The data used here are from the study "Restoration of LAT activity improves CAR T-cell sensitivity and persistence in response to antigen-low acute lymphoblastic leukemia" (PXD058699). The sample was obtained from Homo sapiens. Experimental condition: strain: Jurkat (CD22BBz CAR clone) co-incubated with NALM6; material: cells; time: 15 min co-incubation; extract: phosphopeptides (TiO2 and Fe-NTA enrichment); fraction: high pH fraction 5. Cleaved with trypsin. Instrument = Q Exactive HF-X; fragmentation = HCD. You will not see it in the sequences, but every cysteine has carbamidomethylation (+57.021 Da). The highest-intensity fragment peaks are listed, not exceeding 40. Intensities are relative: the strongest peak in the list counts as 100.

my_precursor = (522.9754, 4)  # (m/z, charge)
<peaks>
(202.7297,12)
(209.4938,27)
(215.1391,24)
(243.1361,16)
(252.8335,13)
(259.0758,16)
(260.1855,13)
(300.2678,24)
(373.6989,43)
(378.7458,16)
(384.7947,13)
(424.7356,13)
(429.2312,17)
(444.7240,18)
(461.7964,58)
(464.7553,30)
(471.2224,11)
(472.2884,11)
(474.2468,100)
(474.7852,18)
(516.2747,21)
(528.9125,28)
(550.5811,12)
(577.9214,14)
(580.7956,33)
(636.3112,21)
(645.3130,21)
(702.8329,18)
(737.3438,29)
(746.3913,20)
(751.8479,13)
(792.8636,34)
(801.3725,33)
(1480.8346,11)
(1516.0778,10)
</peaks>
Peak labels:
* 472.2884 = y(4)
* 378.7458 = y(6)^2 +RK
* 252.8335 = y(6)^3
* 516.2747 = y(8)^2 +CD
* 580.7956 = y(9)^2 +E
* 645.3130 = y(10)^2 +E
* 702.8329 = y(11)^2 +D
* 243.1361 = b(2) +LE
* 636.3112 = y(10)-18^2
* 737.3438 = y(12)-98^2
* 801.3725 = y(13)-98^2
* 215.1391 = a(2)
Candidate: LEM(ox)QS(ph)DEECDRKPLSR
Match confidence: very strong
Elemental formula: C79H134N25O35PS2
Precursor error: +3.4 ppm
Intensity explained: 32%
Backbone bonds with an ion: 7 of 15
Protein: Zinc finger protein Helios (IKZF2, Q9UKS7)
Residues: 52-67
Species: Homo sapiens
Residues the ladder does not order: L1-E2, M3-S5, C9-D10, R11-K12, P13-R16